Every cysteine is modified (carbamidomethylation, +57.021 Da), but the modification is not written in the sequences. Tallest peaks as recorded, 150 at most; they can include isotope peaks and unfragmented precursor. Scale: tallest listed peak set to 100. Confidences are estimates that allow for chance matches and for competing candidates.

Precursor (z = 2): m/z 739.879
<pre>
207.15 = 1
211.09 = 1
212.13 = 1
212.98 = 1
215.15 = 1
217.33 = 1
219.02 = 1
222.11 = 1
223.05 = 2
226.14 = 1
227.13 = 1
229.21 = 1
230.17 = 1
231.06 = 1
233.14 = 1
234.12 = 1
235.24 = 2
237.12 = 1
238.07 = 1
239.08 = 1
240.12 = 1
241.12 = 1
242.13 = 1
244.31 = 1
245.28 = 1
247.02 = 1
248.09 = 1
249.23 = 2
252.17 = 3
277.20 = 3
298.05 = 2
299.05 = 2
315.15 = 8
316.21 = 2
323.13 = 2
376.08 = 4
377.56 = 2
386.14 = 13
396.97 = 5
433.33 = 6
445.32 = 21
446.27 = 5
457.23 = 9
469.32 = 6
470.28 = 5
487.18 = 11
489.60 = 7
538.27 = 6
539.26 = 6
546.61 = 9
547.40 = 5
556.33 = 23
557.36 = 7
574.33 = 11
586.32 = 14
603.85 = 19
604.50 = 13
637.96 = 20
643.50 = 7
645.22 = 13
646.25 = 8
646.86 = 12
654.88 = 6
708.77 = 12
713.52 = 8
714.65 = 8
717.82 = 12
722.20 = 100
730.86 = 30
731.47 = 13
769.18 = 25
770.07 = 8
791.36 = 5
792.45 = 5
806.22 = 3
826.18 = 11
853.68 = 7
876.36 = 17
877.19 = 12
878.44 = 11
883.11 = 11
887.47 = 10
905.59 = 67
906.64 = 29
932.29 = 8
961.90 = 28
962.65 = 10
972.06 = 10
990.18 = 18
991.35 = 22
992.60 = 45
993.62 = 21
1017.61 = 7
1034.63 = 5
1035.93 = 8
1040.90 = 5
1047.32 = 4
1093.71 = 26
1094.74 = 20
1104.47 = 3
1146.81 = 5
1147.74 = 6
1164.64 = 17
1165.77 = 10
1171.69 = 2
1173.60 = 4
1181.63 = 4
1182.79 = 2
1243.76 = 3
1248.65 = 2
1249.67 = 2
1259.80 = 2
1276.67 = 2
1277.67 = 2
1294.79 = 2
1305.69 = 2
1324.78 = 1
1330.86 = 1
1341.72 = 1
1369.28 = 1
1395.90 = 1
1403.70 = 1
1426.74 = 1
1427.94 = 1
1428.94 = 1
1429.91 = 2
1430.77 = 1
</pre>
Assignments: 298.05 [b3-NH3], 315.15 [b3], 386.14 [b4], 445.32 [y3], 446.27 [y3 M+1], 469.32 [b5-H2O], 487.18 [b5], 556.33 [b6-H2O], 574.33 [b6], 637.96 [y11-H2O++], 646.86 [y11++], 730.86 [parent-H2O++], 887.47 [y7-H2O], 905.59 [y7], 906.64 [y7 M+1], 992.60 [y8], 993.62 [y8 M+1], 1017.61 [b10-NH3], 1034.63 [b10], 1093.71 [y9], 1094.74 [y9 M+1], 1164.64 [y10], 1165.77 [y10 M+1], 1181.63 [b11], 1182.79 [b11 M+1], 1276.67 [b12-H2O], 1294.79 [b12]
Candidate: DAQATSPYSIFIR[Label:13C(6)15N(4)], very strong
Modified residues: a heavy SILAC label on R13; Formula: C60[13C]6H101N13[15N]4O21; Calculated mass: 1477.7441 Da; Matched intensity: 42%; Cleavages seen: 8 of 12; Organism: Staphylococcus aureus; Measured neutral mass: 1477.743 Da

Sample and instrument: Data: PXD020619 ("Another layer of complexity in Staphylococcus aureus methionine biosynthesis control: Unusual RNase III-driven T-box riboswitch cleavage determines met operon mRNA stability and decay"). The material is from Staphylococcus aureus subsp. aureus str. Newman. Experimental condition: strain: Newman; material: cells; medium: chemically defined medium without methionine; treatment: methionine addition after methionine deprivation; dose: 10 mM methionine. Proteins were subjected to digestion with trypsin. Fragments were measured at unit resolution, so match them within 0.5 m/z.